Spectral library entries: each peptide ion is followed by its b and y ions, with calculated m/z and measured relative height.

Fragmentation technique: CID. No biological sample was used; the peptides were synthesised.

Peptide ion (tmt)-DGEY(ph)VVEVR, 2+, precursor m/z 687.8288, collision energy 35
```text
1101.470 / 1000 (b7)
1030.460 / 880 (y8)
274.187 / 610 (y2)
345.197 / 600 (b1)
972.428 / 260 (b6)
873.359 / 200 (b5)
1200.539 / 200 (b8)
531.261 / 120 (b3)
973.439 / 120 (y7)
844.396 / 100 (y6)
774.291 / 80 (b4)
403.230 / 70 (y3)
402.219 / 50 (b2)
502.298 / 40 (y4)
601.367 / 30 (y5)
487.223 / 20 (y7++)
```

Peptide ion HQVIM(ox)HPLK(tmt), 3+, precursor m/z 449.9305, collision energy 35
```text
293.710 / 1000 (y3++)
541.833 / 960 (y7++)
586.413 / 840 (y3)
376.276 / 640 (y1)
605.863 / 640 (y8++)
381.689 / 440 (b6++)
489.360 / 360 (y2)
762.372 / 360 (b6)
435.757 / 280 (y5++)
625.313 / 240 (b5)
266.125 / 200 (b2)
183.100 / 120 (b3++)
362.239 / 120 (y4++)
486.758 / 120 (b8++)
492.299 / 120 (y6++)
365.193 / 80 (b3)
430.216 / 80 (b7++)
478.277 / 80 (b4)
723.471 / 40 (y4)
```

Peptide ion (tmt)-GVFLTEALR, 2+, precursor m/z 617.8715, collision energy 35
```text
876.503 / 1000 (b6)
947.540 / 940 (b7)
359.240 / 760 (y3)
849.483 / 660 (y7)
948.551 / 580 (y8)
646.413 / 520 (b4)
533.328 / 480 (b3)
1060.624 / 410 (b8)
747.460 / 350 (b5)
386.260 / 320 (b2)
287.192 / 230 (b1)
702.414 / 210 (y6)
589.330 / 180 (y5)
175.119 / 80 (y1)
488.283 / 70 (y4)
288.203 / 50 (y2)
474.779 / 40 (y8++)
351.711 / 20 (y6++)
```

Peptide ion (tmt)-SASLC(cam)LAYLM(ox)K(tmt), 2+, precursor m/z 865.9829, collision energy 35
```text
932.507 / 1000 (b7)
376.276 / 667 (y1)
572.309 / 667 (y7++)
748.386 / 667 (b5)
799.459 / 667 (y4)
1208.655 / 667 (b9)
588.355 / 333 (b4)
1095.571 / 333 (b8)
1143.610 / 333 (y7)
```

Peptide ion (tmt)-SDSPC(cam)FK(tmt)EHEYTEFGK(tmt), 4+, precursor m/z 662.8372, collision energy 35
```text
559.277 / 1000 (b10+++)
613.631 / 800 (b11+++)
739.351 / 770 (b14+++)
580.366 / 590 (y3)
433.297 / 510 (y2)
647.314 / 480 (b12+++)
684.835 / 480 (y9++)
690.328 / 340 (b13+++)
516.262 / 290 (b9+++)
810.456 / 280 (y5)
709.408 / 240 (y4)
773.890 / 220 (b9++)
432.229 / 140 (b2)
705.360 / 140 (b8++)
973.519 / 130 (y6)
838.411 / 110 (b10++)
758.358 / 100 (b15+++)
710.696 / 90 (y13+++)
919.943 / 80 (b11++)
376.276 / 70 (y1)
620.314 / 60 (y8++)
1034.988 / 50 (b13++)
1102.562 / 40 (y7)
487.263 / 30 (y6++)
519.261 / 30 (b3)
625.001 / 30 (y11+++)
970.467 / 30 (b12++)
290.686 / 20 (y3++)
678.345 / 20 (y12+++)
776.345 / 20 (b5)
551.785 / 10 (y7++)
778.049 / 10 (y15+++)
936.998 / 10 (y11++)
```